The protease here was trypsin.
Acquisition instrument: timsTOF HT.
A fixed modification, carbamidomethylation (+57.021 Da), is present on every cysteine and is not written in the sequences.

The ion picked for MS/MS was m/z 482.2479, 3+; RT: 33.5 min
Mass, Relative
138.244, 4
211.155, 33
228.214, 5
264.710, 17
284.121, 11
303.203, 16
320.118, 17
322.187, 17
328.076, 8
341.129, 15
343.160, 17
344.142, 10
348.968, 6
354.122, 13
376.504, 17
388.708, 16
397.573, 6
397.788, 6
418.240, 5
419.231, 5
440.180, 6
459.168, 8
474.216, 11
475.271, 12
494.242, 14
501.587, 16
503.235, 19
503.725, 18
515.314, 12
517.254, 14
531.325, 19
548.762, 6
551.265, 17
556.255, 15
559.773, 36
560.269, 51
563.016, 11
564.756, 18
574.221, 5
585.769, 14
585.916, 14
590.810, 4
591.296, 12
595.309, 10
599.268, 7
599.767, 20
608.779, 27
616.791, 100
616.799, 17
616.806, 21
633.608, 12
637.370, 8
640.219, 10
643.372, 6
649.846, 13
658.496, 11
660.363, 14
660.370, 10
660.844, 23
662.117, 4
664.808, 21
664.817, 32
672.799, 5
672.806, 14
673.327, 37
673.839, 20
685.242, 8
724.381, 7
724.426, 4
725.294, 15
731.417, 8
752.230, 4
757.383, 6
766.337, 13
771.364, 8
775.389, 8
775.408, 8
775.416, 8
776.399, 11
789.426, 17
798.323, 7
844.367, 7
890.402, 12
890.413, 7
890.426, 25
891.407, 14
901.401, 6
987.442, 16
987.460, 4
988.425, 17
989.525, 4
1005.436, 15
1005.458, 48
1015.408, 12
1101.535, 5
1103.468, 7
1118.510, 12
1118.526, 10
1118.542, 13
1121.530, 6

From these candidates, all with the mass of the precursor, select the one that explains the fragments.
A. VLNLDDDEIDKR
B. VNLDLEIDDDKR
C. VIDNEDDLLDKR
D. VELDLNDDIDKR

VLNLDDDEIDKR (A).

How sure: 99%
Annotation: int(NLD) 343.160, int(LDD) 344.142, y3+ 418.240, int(LDDD) 459.168, y8++ 503.235, y4+ 531.325, y9-NH3++ 551.265, y9++ 559.773, y10++ 616.791, y5+ 660.370, y11-NH3++ 664.817, y11++ 673.327, y6-H2O+ 757.383, y6+ 775.389, y7+ 890.426, y8-H2O+ 987.442, y8-NH3+ 988.425, y8+ 1005.458, y9+ 1118.526